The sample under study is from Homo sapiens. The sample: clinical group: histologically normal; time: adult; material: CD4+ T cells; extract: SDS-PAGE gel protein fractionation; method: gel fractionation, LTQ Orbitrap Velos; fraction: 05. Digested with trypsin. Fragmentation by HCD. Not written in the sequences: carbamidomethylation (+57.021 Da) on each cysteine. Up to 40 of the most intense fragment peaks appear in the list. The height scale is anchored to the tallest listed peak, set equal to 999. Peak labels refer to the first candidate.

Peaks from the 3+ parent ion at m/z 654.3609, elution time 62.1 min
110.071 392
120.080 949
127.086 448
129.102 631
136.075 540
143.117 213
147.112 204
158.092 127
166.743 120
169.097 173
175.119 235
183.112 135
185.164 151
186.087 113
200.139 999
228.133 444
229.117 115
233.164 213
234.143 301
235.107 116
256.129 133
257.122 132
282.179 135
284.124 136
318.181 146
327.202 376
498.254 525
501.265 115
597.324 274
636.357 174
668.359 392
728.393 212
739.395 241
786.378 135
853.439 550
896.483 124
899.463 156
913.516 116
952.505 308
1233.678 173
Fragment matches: 129.102 is y1-H2O, 853.439 is y8, 136.075 is immonium Y, 498.254 is y4, 668.359 is y6, 327.202 is int. KTP, 952.505 is y9, 234.143 is y2, 597.324 is y5, 739.395 is y7, 728.393 is b6, 147.112 is y1, 1233.678 is y12, 899.463 is b17-NH3 2+, 282.179 is int. PAL, 257.122 is int. NAA, 896.483 is b8
Putative IDs:
  (carb)-NLVEKTPALVNAAVTYSK, toss-up, 55%
  NLVEK(carb)TPALVNAAVTYSK, toss-up, 40%
Positional isomers that this scan does not fully resolve.
From protein: ATP synthase F(0) complex subunit g, mitochondrial (ATP5MG, O75964); Protein's organism: Homo sapiens; Neutral mass: 1960.061 Da